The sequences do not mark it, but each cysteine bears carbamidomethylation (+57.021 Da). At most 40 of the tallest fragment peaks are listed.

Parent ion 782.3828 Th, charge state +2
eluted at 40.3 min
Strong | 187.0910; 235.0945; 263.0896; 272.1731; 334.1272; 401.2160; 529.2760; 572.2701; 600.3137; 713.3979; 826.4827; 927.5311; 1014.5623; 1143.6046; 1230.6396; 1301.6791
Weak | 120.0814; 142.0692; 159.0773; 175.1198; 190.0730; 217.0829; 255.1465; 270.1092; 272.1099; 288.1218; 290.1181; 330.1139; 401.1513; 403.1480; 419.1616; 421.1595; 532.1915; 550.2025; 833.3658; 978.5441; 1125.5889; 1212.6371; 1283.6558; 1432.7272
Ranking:
* MMASESTLLAQEPR: 99%
Mods: none
Formula: C64H110N18O23S2
Matched intensity: 91%
Source protein: Isoleucine--tRNA ligase, mitochondrial (IARS2, Q9NSE4)
Protein positions: 934-947
Order not fixed by the main ion series: none
Matched peaks: 600.3137 [y5] | 1014.5623 [y9] | 713.3979 [y6] | 272.1731 [y2] | 1301.6791 [y12] | 1230.6396 [y11] | 263.0896 [b2] | 235.0945 [a2] | 927.5311 [y8] | 826.4827 [y7] | 1143.6046 [y10] | 334.1272 [b3] | 529.2760 [y4] | 401.2160 [y3] | 421.1595 [b4] | 403.1480 [b4-H2O] | 255.1465 [y2-NH3] | 532.1915 [b5-H2O] | 175.1198 [y1] | 270.1092 [int(ASE-H2O)] | 1432.7272 [y13] | 550.2025 [b5] | 419.1616 [int(MASE)] | 159.0773 [int(AS)] | 1283.6558 [y12-H2O] | 1212.6371 [y11-H2O] | 272.1099 [int(MAS-H2O)] | 217.0829 [int(SE)] | 288.1218 [int(ASE)] | 1125.5889 [y10-H2O] | 833.3658 [b8-H2O] | 290.1181 [int(MAS)]

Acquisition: Taxonomy: Homo sapiens. Precursor fragmentation: HCD.